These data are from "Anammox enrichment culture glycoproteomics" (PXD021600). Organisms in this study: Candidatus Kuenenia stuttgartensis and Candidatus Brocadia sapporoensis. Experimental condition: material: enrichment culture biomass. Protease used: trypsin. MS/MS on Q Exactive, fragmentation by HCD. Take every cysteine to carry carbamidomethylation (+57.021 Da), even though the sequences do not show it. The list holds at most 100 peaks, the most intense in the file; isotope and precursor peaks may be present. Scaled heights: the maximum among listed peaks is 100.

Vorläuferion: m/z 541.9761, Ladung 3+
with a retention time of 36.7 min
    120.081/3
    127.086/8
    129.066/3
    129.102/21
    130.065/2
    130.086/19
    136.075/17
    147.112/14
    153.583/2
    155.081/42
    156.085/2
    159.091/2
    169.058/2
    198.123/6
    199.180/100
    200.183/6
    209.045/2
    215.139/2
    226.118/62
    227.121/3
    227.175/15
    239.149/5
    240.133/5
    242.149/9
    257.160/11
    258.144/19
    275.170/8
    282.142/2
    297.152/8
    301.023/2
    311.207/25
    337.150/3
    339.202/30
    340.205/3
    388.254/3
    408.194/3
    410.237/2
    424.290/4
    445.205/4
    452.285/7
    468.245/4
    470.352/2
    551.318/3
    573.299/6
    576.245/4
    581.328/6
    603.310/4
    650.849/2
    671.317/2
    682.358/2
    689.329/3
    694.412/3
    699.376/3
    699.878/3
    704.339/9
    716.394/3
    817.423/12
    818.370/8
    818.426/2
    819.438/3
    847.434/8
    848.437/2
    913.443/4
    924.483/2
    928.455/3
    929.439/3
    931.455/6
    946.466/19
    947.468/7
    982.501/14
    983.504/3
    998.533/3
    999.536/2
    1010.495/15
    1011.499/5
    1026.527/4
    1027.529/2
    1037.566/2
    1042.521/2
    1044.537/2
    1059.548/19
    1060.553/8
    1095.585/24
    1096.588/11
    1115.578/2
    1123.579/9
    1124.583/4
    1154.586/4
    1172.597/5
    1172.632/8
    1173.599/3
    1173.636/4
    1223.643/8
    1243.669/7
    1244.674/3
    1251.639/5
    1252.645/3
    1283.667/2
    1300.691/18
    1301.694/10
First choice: LLPGALIELMYIQK and a sodium ion in place of a proton (+21.982 Da), position not fixed by the fragments [90%]
Observed mass: 1622.906 Da
Identified fragments: y1-H2O = 129.102, y1-NH3 = 130.086, immonium Y = 136.075, y1 = 147.112, a2 = 199.180, a2 M+1 = 200.183, internal PGA = 226.118, internal PGA M+1 = 227.121, b2 = 227.175, internal GAL = 242.149, y2-H2O = 257.160, y2-NH3 = 258.144, y2 = 275.170, internal LPGA = 339.202, internal LPGA M+1 = 340.205, y3 = 388.254, internal LMY = 408.194, a5 = 424.290, b5 = 452.285, y4 = 551.318, internal PGALIE[+21.9819] = 603.310, y11 2+ = 650.849, y5 = 682.358, y12 2+ = 699.376, y12 2+ M+1 = 699.878, y7-H2O = 928.455, y7-NH3 = 929.439, y7 = 946.466, y7 M+1 = 947.468, y8-NH3 = 1042.521, y8 = 1059.548, y8 M+1 = 1060.553, y9 = 1172.632, y9 M+1 = 1173.636, y10 = 1243.669, y10 M+1 = 1244.674, y11-NH3 = 1283.667, y11 = 1300.691, y11 M+1 = 1301.694